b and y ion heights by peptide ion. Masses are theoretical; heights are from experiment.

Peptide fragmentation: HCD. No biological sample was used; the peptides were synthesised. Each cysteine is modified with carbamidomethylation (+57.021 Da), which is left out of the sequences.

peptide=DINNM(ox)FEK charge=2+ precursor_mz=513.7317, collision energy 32
[147.113, 16] y(1); [229.118, 21] b(2); [276.155, 6] y(2); [343.161, 3] b(3); [399.676, 3] y(6)²⁺; [423.224, 11] y(3); [456.218, 2] y(7)²⁺; [457.204, 1] b(4); [570.259, 9] y(4); [604.240, 2] b(5);
[684.302, 22] y(5); [798.345, 100] y(6)

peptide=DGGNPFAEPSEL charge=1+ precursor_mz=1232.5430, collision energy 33
[132.102, 2] y(1); [173.056, 8] b(2); [230.077, 10] b(3); [261.145, 12] y(2); [344.120, 64] b(4); [348.177, 18] y(3); [441.173, 18] b(5); [574.272, 16] y(5); [588.241, 29] b(6); [659.278, 55] b(7);
[788.321, 100] b(8); [889.430, 44] y(8)

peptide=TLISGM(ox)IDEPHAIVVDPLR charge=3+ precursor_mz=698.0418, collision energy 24
[175.119, 3] y(1); [215.139, 62] b(2); [328.223, 12] b(3); [385.256, 27] y(3); [415.255, 6] b(4); [500.283, 3] y(4); [510.303, 2] y(9)²⁺; [599.351, 4] y(5); [605.792, 1] b(11)²⁺; [623.351, 3] y(11)²⁺;
[641.311, 6] b(12)²⁺; [680.865, 7] y(12)²⁺; [697.853, 26] b(13)²⁺; [737.407, 6] y(13)²⁺; [747.387, 3] b(14)²⁺; [810.924, 4] y(14)²⁺; [839.435, 36] y(15)²⁺; [854.435, 3] b(16)²⁺; [882.541, 4] y(8); [882.951, 100] y(16)²⁺;
[939.493, 63] y(17)²⁺; [976.466, 2] b(9)

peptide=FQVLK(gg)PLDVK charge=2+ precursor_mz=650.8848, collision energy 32
[147.113, 10] y(1); [246.181, 24] y(2); [276.134, 95] b(2); [361.208, 7] y(3); [375.203, 29] b(3); [407.245, 3] y(6)²⁺; [463.787, 4] y(7)²⁺; [474.292, 2] y(4); [488.287, 4] b(4); [513.321, 4] y(8)²⁺;
[571.345, 100] y(5); [730.425, 7] b(5); [813.483, 35] y(6); [926.567, 38] y(7); [1025.635, 54] y(8); [1055.588, 1] b(8); [1153.694, 1] y(9)

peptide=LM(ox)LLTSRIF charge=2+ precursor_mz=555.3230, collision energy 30
[166.086, 43] y(1); [261.127, 30] b(2); [279.170, 7] y(2); [374.211, 47] b(3); [416.241, 26] b(7)²⁺; [435.271, 6] y(3); [498.781, 17] y(8)²⁺; [522.303, 28] y(4); [623.351, 87] y(5); [736.435, 100] y(6);
[831.476, 11] b(7); [849.519, 13] y(7); [996.555, 10] y(8)

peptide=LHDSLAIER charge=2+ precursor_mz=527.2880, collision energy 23
[251.150, 70] b(2); [366.177, 10] b(3); [470.746, 100] y(8)²⁺; [488.283, 10] y(4); [688.399, 20] y(6); [803.426, 100] y(7)